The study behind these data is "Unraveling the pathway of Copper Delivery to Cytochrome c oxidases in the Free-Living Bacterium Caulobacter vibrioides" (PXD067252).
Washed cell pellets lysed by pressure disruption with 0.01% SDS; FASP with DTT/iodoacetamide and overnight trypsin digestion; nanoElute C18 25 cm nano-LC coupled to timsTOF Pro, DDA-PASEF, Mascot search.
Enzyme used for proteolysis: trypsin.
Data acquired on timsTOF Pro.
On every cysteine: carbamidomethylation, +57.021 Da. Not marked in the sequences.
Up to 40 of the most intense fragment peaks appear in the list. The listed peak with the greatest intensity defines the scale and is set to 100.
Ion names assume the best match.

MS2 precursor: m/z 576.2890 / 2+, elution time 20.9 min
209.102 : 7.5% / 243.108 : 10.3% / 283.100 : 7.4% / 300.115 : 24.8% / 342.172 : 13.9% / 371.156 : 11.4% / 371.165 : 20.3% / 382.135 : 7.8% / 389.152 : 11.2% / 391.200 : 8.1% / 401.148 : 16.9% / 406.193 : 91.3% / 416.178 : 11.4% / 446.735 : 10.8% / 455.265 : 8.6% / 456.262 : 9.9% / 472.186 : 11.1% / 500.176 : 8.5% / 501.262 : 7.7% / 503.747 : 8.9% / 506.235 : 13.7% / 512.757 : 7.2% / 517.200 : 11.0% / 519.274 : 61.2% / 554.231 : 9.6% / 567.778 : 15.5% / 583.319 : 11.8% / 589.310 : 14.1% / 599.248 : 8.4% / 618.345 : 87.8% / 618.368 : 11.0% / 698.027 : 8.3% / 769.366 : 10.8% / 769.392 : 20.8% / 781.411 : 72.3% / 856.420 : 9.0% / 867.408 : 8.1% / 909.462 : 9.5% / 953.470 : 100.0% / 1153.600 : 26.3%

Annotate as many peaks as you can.
406.193 → y4
519.274 → y5 +I
618.345 → y6 +V
781.411 → y7 +Y
909.462 → y8 +Q
243.108 → b3 +AGN
371.165 → b4 +Q
501.262 → y5-H2O
503.747 → y9-NH3++
517.200 → b5-NH3
567.778 → prec-NH3++
391.200 → internal-QYV

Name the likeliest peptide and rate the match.
AGNQYVIN(deam)GSK
Reliability: 95%

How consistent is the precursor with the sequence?
From the calculated m/z, 576.2882, an error of +1.4 ppm follows.

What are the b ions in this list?
b3 and b4.

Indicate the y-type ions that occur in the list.
y4, y5, y6, y7 and y8.